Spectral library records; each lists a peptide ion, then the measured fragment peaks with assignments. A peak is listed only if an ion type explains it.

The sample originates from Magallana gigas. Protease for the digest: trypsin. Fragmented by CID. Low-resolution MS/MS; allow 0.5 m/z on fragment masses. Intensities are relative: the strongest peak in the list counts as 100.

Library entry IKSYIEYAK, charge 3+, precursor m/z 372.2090
129.14: 14 y1-H2O
147.14: 9 y1
242.20: 3 b2
255.63: 6 y4 2+
303.20: 25 b5 2+ or y5-H2O 2+
381.26: 39 y3
437.31: 10 y7 2+
492.37: 44 b4
493.52: 3 b4 isotope
501.45: 52 y8 2+
510.31: 100 y4
511.45: 2 y4 isotope
605.40: 11 b5
623.41: 7 y5
Est. probability: 0.99

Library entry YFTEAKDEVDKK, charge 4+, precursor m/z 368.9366
120.09: 5 immonium F
136.08: 13 immonium Y
138.16: 9 y2 2+
275.27: 10 y2
283.16: 17 a2
309.79: 10 y5 2+
311.56: 100 y8 3+ or b2
388.37: 97 y10 3+
390.36: 9 y3
391.35: 2 y3 isotope
431.39: 24 y7 2+
437.41: 70 y11 3+
466.89: 16 y8 2+
531.38: 12 y9 2+
541.33: 3 b4
582.00: 9 y10 2+
Est. probability: 0.99

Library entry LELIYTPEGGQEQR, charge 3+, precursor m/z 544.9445
243.19: 3 b2
303.26: 4 y2
337.77: 7 y6 2+
356.21: 2 b3
432.41: 4 y3
441.98: 9 y8-H2O 2+
450.84: 65 y8 2+
469.41: 5 b4
501.35: 100 y9 2+
582.89: 13 y10 2+
617.49: 8 y5
632.30: 42 b5
633.39: 2 b5 isotope
639.33: 3 y11 2+
666.10: 2 b12 2+
674.50: 12 y6
687.00: 15 y12-H2O 2+
695.99: 10 y12 2+
733.35: 22 b6
734.45: 1 b6 isotope
803.48: 2 y7
900.48: 3 y8
959.56: 2 b8
Est. probability: 0.99